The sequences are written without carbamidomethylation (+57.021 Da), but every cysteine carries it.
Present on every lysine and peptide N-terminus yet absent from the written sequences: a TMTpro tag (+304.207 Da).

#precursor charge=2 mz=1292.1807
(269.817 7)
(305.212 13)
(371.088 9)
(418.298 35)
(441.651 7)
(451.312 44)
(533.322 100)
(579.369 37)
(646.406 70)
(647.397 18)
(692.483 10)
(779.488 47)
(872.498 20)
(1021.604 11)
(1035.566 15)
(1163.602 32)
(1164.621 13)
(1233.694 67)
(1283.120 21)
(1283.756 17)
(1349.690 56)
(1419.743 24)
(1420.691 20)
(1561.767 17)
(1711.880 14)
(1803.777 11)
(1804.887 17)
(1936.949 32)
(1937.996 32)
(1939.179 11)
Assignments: {"451.312": "y1 +K", "579.369": "y2 +Q", "779.488": "y4 +SI", "1021.604": "y6 +EI", "1233.694": "y8 +PD", "1419.743": "y10 +GE", "1936.949": "y14", "418.298": "b1 +I", "533.322": "b2 +D", "646.406": "b3 +L", "872.498": "b5 +PE", "1035.566": "b6 +Y", "1163.602": "b7 +Q", "1349.690": "b9 +GE", "1561.767": "b11 +PD", "305.212": "whole tag"}
Best hit: IDLPEYQGEPDEISIQK at M+1 (prob. 90%)
Modified residues: only the fixed ones
Theoretical neutral mass: 2581.3772 Da
Share of listed intensity explained: 75%
Protein match: Inosine triphosphate pyrophosphatase (ITPA, Q9BY32)
Species: Homo sapiens
Neutral mass: 2582.347 Da (M+1 peak)
Order taken from the database: P4-E5, G8-E9, P10-D11, E12-I13, S14-I15

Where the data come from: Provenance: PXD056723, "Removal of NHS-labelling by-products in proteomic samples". Species in the dataset: Homo sapiens and Bos taurus. Experimental condition: strain: Expi293; material: cell line tryptic peptides; treatment: Tris quench. The protease here was trypsin. Instrument = Orbitrap Ascend; fragmentation = HCD.